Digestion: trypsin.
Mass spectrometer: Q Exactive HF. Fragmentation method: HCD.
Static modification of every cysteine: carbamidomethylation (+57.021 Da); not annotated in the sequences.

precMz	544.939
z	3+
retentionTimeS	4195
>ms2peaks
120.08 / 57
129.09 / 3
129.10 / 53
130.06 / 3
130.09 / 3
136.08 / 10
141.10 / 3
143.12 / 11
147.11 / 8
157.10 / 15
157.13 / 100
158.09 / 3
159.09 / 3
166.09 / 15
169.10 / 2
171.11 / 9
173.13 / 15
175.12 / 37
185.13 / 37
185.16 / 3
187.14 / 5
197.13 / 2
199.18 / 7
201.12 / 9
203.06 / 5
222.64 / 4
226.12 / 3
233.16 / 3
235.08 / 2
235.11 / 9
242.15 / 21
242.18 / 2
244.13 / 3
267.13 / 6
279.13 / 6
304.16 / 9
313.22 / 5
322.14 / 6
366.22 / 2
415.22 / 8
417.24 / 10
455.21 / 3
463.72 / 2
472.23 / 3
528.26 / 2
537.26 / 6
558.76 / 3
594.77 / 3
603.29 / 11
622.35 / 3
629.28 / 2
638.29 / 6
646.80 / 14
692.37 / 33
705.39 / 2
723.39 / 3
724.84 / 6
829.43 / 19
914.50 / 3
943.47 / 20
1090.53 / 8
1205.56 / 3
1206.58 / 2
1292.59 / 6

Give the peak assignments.
120.08 = Imm-F, 129.10 = internal-GV-CO, 143.12 = internal-LG-CO, 157.10 = internal-GV, 157.13 = a2, 158.09 = y1-NH3, 171.11 = internal-LG, 175.12 = y1, 185.13 = b2, 203.06 = internal-SN(deam), 226.12 = internal-GVS-H2O, 242.15 = b3, 244.13 = internal-GVS, 304.16 = y2, 415.22 = y6^2+, 417.24 = y3, 463.72 = y7-NH3^2+, 472.23 = y7^2+, 528.26 = y4-NH3, 537.26 = y8-NH3^2+, 594.77 = y9-NH3^2+, 603.29 = y9^2+, 638.29 = y10-NH3^2+, 646.80 = y10^2+, 692.37 = y5, 724.84 = y12^2+, 829.43 = y6, 943.47 = y7, 1090.53 = y8, 1205.56 = y9, 1292.59 = y10

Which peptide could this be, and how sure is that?
- ALGVSN(deam)FNHFQIER, very high